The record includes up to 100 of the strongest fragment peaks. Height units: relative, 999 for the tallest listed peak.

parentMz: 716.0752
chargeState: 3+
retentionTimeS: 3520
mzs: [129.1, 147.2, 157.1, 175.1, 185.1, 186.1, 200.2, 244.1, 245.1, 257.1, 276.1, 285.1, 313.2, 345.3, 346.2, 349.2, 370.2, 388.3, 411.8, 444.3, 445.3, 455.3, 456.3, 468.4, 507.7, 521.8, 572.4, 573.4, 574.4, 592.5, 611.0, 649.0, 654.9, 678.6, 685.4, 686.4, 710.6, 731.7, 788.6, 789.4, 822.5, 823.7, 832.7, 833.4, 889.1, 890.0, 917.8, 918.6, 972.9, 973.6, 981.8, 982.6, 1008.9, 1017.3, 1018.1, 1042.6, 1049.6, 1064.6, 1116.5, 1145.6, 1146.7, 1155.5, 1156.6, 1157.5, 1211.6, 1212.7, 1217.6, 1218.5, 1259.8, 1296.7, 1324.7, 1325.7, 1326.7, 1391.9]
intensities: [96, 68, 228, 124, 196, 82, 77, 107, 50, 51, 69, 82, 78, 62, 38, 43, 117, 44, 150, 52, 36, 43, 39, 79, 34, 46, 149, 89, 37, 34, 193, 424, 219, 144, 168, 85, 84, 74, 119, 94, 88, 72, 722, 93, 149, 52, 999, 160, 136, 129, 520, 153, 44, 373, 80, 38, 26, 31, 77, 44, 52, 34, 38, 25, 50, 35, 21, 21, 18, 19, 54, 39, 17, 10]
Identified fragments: 175.1 -> y1+ +R | 345.3 -> y3+ +VA | 444.3 -> y4+ +V | 572.4 -> y5+ +Q | 685.4 -> y6+ +L | 822.5 -> y7+ +H | 411.8 -> y7++ | 468.4 -> y8++ +L | 611.0 -> y10++ +RE | 832.7 -> y14++ | 889.1 -> y15++ +I | 917.8 -> y16++ +G | 981.8 -> y17++ +Q | 1017.3 -> y18++ +A | 678.6 -> y18+++ | 185.1 -> b2+ +LA | 313.2 -> b3+ +Q | 370.2 -> b4+ +G | 1211.6 -> b11+ | 1324.7 -> b12+ +L | 285.1 -> a3+ | 649.0 -> y17-H2O+++ or y17-NH3+++ | 686.4 -> y6+ iso1 | 1212.7 -> b11+ iso1 | 1325.7 -> b12+ iso1
Call: LAQGISQLDRELHLQVVAR
P(correct): 99%
PTMs: none | Monoisotopic mass: 2145.2018 Da | Explained intensity: 61% | Cleavages seen: 13 of 18 | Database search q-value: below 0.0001 | From protein: Conserved oligomeric Golgi complex subunit 5 (COG5, Q9UP83) | Position in protein: 95-113 | Species: Homo sapiens | Measured neutral mass: 2145.204 Da | Stretches of unproven order: S6-D9, R10-E11, V17-A18

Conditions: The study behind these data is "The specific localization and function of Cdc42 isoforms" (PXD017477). The sample analysed here came from Homo sapiens. Experimental condition: strain: HEK; material: cell lysate; extract: GFP-Trap immunoprecipitation, on-bead trypsin/LysC digest; time: 2 days after transfection. Proteolytic enzyme: trypsin. Spectra were acquired by HCD fragmentation; the instrument was Orbitrap Fusion. Fragment tolerance: 0.5 m/z.